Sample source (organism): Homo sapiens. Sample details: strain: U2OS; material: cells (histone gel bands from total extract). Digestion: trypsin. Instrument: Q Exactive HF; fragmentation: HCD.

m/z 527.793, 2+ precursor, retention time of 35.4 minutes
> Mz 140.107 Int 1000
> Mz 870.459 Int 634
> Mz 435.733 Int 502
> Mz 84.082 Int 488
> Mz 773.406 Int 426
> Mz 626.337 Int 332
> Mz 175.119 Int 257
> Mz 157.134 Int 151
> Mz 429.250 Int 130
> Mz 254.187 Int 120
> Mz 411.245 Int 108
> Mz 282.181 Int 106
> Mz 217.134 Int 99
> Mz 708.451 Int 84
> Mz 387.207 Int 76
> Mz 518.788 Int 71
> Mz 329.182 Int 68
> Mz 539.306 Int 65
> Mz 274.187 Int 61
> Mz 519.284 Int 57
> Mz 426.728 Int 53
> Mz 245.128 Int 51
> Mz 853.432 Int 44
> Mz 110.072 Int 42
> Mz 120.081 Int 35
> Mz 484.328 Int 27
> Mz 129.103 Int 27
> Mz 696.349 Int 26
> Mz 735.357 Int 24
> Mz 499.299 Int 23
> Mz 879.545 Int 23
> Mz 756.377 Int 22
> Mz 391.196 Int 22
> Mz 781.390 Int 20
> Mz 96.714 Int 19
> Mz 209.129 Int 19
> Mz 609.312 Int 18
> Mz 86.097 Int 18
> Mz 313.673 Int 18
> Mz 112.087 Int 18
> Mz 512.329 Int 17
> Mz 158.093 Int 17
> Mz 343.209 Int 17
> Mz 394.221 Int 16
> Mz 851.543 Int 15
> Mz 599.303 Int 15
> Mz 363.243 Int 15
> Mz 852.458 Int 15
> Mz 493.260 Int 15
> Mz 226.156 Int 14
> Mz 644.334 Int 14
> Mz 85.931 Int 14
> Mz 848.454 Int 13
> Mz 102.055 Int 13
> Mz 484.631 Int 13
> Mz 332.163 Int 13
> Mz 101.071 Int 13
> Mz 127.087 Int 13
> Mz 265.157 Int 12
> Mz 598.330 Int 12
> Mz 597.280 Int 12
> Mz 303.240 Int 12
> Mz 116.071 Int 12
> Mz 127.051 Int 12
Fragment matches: y1 at 175.119; y2 at 274.187; y3 at 411.245; y5 at 626.337; y5²⁺ at 313.673; b4 at 429.250; b6 at 644.334; b7 at 781.390; b7²⁺ at 391.196; y1-NH3 at 158.093; y3-NH3 at 394.221; y5-NH3 at 609.312; prec-H2O²⁺ at 518.788; prec-NH3²⁺ at 519.284; immonium K-NH3 at 84.082; immonium Q at 101.071; immonium H at 110.072; immonium R-NH3 at 112.087
Best match: TQKATNHVR (prob. 0.85); something unlisted (prob. 0.15)
PTMs: none | Theoretical neutral mass: 1053.5679 Da | Share of listed intensity explained: 30% | Protein: Tetratricopeptide repeat protein 21A (TTC21A, Q8NDW8) | Species: Homo sapiens | Order not fixed by the main ion series: T1-A4, T5-N6